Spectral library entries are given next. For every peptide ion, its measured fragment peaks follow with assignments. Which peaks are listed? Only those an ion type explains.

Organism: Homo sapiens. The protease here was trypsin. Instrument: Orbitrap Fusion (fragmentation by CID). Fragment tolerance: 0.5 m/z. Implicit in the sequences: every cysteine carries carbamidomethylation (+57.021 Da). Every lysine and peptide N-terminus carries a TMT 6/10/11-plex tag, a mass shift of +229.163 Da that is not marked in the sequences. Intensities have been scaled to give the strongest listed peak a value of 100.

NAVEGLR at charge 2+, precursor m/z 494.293
175.16; 4 (y1)
344.29; 2 (b1)
345.26; 11 (y3)
415.36; 3 (b2)
474.26; 3 (y4)
485.48; 100 (precursor-H2O^2+)
514.35; 4 (b3)
643.33; 12 (b4)
813.47; 9 (b6)
Confidence: confident

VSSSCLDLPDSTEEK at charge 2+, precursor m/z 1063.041
376.33; 8 (y1)
475.37; 4 (a3)
505.38; 6 (y2)
590.25; 4 (b4)
750.15; 6 (b5)
822.32; 40 (y5)
863.35; 8 (b6)
937.20; 4 (y6)
978.33; 100 (b7)
1017.25; 3 (y7-NH3)
1034.14; 43 (y7)
1053.81; 10 (precursor-H2O^2+)
1091.26; 31 (b8)
1092.26; 3 (b8 13C)
1129.38; 5 (y8-H2O)
1147.31; 58 (y8)
1148.33; 11 (y8 13C)
1262.38; 12 (y9)
1263.31; 3 (y9 13C)
1303.46; 28 (b10)
1304.47; 6 (b10 13C)
1375.63; 5 (y10)
1535.74; 6 (y11)
1620.84; 6 (b13)
1622.80; 5 (y12)
1749.95; 11 (b14)
1796.78; 7 (y14)
Confidence: confident

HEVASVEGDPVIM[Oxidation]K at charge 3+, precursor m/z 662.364
318.89; 11 (y3^2+)
368.52; 10 (y4^2+ or b5-H2O^2+)
376.44; 18 (y1)
417.12; 100 (y5^2+)
474.50; 8 (y6^2+)
491.49; 20 (b7^2+)
503.07; 7 (y7^2+)
519.98; 8 (b8^2+)
523.44; 47 (y2)
524.62; 5 (y2 13C)
568.41; 12 (b9-H2O^2+)
577.64; 94 (b9^2+)
595.42; 11 (b3)
618.45; 4 (y3-H2O)
626.01; 24 (b10^2+)
636.45; 49 (y3)
666.53; 6 (b4)
675.46; 37 (b11^2+)
731.99; 56 (b12^2+)
735.38; 11 (y4 or b5-H2O)
753.39; 4 (b5)
805.88; 18 (b13^2+)
832.84; 49 (y5)
1004.42; 8 (y7)
1349.58; 4 (b11)
Confidence: confident

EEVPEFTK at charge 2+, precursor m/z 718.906
331.32; 4 (a1)
359.28; 10 (b1 or y1-NH3)
376.30; 9 (y1)
377.31; 2 (y1 13C)
477.39; 7 (y2)
488.28; 60 (b2)
489.32; 7 (b2 13C)
559.36; 14 (a3)
587.34; 54 (b3)
624.39; 17 (y3)
625.55; 3 (y3 13C)
710.02; 13 (precursor-H2O^2+)
753.30; 3 (y4)
813.34; 9 (b5)
814.50; 2 (b5 13C)
832.59; 3 (y5-H2O)
850.34; 100 (y5)
949.54; 22 (y6)
Confidence: confident